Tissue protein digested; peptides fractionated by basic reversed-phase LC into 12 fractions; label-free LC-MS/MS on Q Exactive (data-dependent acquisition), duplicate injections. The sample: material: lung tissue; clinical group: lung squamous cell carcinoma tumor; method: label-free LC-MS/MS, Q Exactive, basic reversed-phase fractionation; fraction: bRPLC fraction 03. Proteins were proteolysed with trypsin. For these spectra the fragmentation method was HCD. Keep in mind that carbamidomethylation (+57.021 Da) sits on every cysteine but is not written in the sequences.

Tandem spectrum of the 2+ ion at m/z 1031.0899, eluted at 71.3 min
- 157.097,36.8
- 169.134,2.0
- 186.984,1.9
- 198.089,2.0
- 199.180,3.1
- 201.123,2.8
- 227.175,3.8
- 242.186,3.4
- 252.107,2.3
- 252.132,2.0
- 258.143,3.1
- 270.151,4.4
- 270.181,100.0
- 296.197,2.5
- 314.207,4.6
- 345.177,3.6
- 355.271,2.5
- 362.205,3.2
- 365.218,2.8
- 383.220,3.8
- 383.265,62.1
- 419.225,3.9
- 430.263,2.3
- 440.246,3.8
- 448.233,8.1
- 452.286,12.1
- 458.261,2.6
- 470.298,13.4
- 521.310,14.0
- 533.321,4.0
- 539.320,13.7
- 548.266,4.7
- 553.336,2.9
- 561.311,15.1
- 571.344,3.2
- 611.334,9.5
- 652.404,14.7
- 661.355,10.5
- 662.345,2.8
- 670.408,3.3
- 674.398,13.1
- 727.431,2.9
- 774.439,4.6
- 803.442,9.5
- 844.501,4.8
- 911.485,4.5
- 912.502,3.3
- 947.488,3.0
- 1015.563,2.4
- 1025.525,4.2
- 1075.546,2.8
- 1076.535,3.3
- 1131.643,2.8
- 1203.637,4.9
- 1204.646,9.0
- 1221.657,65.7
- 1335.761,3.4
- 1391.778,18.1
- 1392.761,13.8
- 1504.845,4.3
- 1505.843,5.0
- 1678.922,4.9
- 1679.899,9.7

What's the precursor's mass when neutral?
Using (m/z − 1.00728) × 2, the mass is 2060.165 Da.

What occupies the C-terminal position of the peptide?
Lysine (K)

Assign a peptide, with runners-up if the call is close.
[+43.0058]-LLLSSLGIPVNHLIEGSQK
Posterior probability: 0.99

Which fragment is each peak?
362.205  y3
419.225  y4
548.266  y5
661.355  y6
774.439  y7
911.485  y8
1025.525  y9
1221.657  y11
611.334  y11++
1391.778  y13
1504.845  y14
1678.922  y16
157.097  b1
270.181  b2
383.265  b3
470.298  b4
670.408  b6
727.431  b7
258.143  y2-NH3
345.177  y3-NH3
1203.637  y11-H2O
1204.646  y11-NH3
452.286  b4-H2O
539.320  b5-H2O
652.404  b6-H2O
242.186  a2
355.271  a3
199.180  int LL-CO
201.123  int LS
227.175  int LL
252.107  int NH
296.197  int LLS-H2O
314.207  int LLS
448.233  int PVNH
561.311  int PVNHL
674.398  int PVNHLI
1505.843  y14 isotope

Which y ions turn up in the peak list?
y3, y4, y5, y6, y7, y8, y9, y11, y13, y14 and y16.